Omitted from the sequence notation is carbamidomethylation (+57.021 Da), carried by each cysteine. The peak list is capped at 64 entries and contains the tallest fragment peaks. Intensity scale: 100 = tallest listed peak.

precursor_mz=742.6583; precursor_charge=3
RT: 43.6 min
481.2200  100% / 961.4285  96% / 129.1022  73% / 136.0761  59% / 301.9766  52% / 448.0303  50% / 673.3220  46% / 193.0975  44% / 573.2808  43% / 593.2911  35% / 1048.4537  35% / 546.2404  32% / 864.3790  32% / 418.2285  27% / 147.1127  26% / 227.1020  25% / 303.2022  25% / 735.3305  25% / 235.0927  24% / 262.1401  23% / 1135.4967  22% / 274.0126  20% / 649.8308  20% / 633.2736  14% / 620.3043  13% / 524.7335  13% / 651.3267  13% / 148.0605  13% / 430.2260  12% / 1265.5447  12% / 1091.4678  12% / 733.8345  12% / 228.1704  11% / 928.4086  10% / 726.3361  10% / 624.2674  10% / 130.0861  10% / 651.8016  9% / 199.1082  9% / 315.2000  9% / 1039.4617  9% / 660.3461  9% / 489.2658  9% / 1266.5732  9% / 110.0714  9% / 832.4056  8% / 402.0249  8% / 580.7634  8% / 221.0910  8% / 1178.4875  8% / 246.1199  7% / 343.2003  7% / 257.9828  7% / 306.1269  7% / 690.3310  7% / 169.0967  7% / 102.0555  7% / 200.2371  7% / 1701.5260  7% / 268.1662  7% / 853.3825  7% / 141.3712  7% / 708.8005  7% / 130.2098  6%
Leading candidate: GYSHKPEEYSSPEDMAN[Deamidated]GVK - 99%
Modified residues: deamidation on N17
Calculated monoisotopic mass: 2224.9583 Da
Explained intensity: 63%
Bonds covered: 13 of 19
Stretches of unproven order: G1-Y2, S3-K5, P6-E8, G18-V19
Peak labels:
481.2200  100% y9++ / 961.4285  96% y9 / 129.1022  73% y1-H2O / 136.0761  59% Y immonium / 301.9766  52% ? / 448.0303  50% ? / 673.3220  46% ? / 193.0975  44% a2 / 573.2808  43% b5 / 593.2911  35% ? / 1048.4537  35% y10 / 546.2404  32% b9++ / 864.3790  32% y8 / 418.2285  27% y4 / 147.1127  26% y1 / 227.1020  25% int(PE) / 303.2022  25% y3 / 735.3305  25% y7 / 235.0927  24% ? / 262.1401  23% ? / 1135.4967  22% y11 / 274.0126  20% ? / 649.8308  20% ? / 633.2736  14% b11++ / 620.3043  13% y6 / 524.7335  13% y10++ / 651.3267  13% ? / 148.0605  13% ? / 430.2260  12% ? / 1265.5447  12% b11 / 1091.4678  12% b9 / 733.8345  12% ? / 228.1704  11% y2-H2O / 928.4086  10% b8 / 726.3361  10% ? / 624.2674  10% b11-H2O++ / 130.0861  10% y1-NH3 / 651.8016  9% ? / 199.1082  9% int(PE-CO) / 315.2000  9% ? / 1039.4617  9% ? / 660.3461  9% ? / 489.2658  9% y5 / 1266.5732  9% ? / 110.0714  9% H immonium / 832.4056  8% ? / 402.0249  8% ? / 580.7634  8% b10-H2O++ / 221.0910  8% b2 / 1178.4875  8% ? / 246.1199  7% ? / 343.2003  7% ? / 257.9828  7% ? / 306.1269  7% ? / 690.3310  7% ? / 169.0967  7% ? / 102.0555  7% E immonium / 200.2371  7% ? / 1701.5260  7% ? / 268.1662  7% ? / 853.3825  7% ? / 141.3712  7% ? / 708.8005  7% ? / 130.2098  6% ?

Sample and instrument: Sample source (organism): Arabidopsis thaliana. Conditions of this sample: strain: Columbia-0; genotype: wild type. The protein sample was treated with trypsin for digestion. Fragment spectra were generated by HCD and measured on Q Exactive HF.